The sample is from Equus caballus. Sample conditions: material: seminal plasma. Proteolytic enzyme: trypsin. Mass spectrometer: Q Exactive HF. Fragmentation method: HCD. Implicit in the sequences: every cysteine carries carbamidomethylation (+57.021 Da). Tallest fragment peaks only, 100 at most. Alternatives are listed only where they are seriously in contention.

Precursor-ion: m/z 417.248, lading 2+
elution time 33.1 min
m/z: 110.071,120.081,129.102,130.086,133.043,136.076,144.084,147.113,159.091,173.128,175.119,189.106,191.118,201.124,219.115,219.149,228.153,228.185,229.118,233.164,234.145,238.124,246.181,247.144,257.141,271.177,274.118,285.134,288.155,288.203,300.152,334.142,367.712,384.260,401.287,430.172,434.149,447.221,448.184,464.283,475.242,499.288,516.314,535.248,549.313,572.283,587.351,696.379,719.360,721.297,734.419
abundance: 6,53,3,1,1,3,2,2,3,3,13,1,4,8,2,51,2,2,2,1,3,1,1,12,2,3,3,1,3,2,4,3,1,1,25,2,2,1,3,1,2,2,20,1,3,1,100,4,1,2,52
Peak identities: 120.08 = imm F, 175.12 = y1, 191.12 = int. FA-CO, 201.12 = int. DL-CO, 219.12 = int. FA, 219.15 = a2, 229.12 = int. DL, 247.14 = b2, 271.18 = y2-NH3, 288.20 = y2, 334.14 = int. FAD, 367.71 = y6++, 384.26 = y3-NH3, 401.29 = y3, 447.22 = int. FADL, 499.29 = y4-NH3, 516.31 = y4, 587.35 = y5, 734.42 = y6
Top hit: VFADLIR (99%)
Mods: none | Elemental formula: C39H64N10O10 | Calculated mass: 832.4807 Da | Share of listed intensity explained: 83% | Cleavages seen: 6 of 6 | Source protein: Lipocalin/cytosolic fatty-acid binding domain-containing protein (LOC100056127, A0A3Q2HUS7) | Location: 81-87 | Measured neutral mass: 832.481 Da